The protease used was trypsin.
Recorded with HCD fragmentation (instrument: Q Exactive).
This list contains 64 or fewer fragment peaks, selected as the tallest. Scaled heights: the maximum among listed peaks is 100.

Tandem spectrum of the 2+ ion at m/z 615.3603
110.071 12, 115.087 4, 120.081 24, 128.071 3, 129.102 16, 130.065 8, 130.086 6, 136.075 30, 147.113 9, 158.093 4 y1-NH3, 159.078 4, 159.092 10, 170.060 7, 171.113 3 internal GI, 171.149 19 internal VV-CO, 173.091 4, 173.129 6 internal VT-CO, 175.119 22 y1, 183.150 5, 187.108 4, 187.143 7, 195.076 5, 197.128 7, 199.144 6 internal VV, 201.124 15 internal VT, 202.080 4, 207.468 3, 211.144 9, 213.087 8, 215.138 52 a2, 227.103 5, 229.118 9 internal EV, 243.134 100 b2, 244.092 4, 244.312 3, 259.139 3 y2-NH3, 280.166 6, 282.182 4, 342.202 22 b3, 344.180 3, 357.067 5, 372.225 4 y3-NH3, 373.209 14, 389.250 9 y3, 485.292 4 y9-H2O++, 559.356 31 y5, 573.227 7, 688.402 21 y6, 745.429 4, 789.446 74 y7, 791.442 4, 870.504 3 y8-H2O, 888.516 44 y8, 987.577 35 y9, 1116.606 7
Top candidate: LEVVTEGILTR - 0.99
Modifications: none | Error: +2.7 ppm | Intensity explained: 66% | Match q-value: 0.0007 | Observed mass: 1228.706 Da | Order taken from the database: L1-E2, G7-I8, L9-T10